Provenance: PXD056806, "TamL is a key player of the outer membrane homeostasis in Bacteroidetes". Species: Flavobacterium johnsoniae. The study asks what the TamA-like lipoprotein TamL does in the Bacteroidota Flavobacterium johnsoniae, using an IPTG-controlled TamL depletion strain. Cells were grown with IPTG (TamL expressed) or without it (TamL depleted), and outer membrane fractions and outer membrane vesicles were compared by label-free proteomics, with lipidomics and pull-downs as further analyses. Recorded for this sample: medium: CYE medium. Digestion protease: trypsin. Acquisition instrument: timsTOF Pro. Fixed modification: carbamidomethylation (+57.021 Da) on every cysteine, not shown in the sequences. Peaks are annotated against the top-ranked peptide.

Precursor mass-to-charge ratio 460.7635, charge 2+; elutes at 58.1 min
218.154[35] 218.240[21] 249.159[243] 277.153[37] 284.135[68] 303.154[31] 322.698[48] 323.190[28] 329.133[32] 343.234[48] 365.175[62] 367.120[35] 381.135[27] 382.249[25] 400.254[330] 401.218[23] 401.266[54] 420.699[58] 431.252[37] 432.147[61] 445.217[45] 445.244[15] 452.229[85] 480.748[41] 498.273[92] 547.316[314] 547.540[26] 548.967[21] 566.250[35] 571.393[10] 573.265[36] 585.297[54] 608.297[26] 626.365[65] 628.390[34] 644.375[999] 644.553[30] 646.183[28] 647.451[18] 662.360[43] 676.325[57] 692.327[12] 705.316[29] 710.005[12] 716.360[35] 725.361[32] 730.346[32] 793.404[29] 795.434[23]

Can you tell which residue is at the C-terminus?
K = lysine.

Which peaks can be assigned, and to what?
{"644.375": "y6", "400.254": "y4", "547.316": "y5", "249.159": "a2", "498.273": "PFGPV internal", "343.234": "y3", "322.698": "y6^2", "277.153": "b2", "401.218": "FGPV internal"}

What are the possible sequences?
- YLPFGPVK | 98%

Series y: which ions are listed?
y3, y4, y5 and y6.

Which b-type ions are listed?
b2.